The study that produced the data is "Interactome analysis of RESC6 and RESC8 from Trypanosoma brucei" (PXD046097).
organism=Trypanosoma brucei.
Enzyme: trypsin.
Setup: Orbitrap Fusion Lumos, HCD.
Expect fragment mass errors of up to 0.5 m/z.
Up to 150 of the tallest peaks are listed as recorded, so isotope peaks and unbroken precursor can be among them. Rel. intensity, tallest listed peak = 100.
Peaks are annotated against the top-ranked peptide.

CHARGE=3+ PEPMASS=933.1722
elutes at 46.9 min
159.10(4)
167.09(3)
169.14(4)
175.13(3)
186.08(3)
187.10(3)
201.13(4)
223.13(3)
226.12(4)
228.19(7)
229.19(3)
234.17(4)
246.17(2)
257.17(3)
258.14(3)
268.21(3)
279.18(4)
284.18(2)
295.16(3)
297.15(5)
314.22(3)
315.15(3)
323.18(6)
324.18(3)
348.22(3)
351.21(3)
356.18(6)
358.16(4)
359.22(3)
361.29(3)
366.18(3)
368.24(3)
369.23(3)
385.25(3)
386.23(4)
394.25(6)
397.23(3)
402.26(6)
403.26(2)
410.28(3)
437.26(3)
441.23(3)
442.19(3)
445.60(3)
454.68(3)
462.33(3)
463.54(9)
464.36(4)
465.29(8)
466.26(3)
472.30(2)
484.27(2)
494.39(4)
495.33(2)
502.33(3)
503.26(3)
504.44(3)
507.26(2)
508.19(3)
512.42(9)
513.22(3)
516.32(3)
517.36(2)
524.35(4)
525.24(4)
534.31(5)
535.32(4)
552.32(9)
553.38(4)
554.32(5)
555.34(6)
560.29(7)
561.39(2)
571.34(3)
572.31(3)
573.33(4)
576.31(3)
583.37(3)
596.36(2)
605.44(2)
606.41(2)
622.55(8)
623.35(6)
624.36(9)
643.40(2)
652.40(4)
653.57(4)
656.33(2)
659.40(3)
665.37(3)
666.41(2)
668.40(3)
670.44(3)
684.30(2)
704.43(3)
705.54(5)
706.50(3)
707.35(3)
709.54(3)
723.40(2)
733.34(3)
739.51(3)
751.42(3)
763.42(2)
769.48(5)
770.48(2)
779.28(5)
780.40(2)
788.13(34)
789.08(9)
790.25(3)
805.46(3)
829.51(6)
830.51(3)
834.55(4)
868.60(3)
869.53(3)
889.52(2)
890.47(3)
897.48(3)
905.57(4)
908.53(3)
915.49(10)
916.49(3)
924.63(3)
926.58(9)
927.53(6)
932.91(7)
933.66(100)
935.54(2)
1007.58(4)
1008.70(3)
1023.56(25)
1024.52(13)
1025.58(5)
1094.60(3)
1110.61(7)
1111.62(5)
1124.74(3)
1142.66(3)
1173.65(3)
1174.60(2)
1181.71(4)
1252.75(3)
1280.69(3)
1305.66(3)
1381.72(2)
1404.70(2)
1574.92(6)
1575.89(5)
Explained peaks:
* 234.17 = y2
* 402.26 = y4
* 516.32 = y5
* 829.51 = y8
* 1023.56 = y10
* 512.42 = y10²⁺
* 1110.61 = y11
* 1181.71 = y12
* 1252.75 = y13
* 739.51 = y15²⁺
* 1574.92 = y16
* 788.13 = y16²⁺
* 228.19 = b2
* 356.18 = b3
* 524.35 = b5
* 1124.74 = b11
* 709.54 = b14²⁺
* 385.25 = y4-NH3
* 507.26 = b5-NH3
* 605.44 = b6-H2O
* 606.41 = b6-NH3
* 1007.58 = b10-H2O
* 926.58 = b9 or y9
* 830.51 = y8+i
* 1008.70 = b10-H2O+i
* 1024.52 = y10+i
* 1111.62 = y11+i
* 1575.89 = y16+i
ID: VQQPAVTTTVVVPPQAASPPPSENPASK (0.99)
Elemental formula: C123H201N33O41
Theoretical neutral mass: 2796.4658 Da
Mass error: +10.4 ppm
Share of listed intensity explained: 25%
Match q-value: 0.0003
From protein: Uncharacterized protein (Tb07.27E10.570, Q57ZG1)
Location: 1928-1955
Protein's organism: Trypanosoma brucei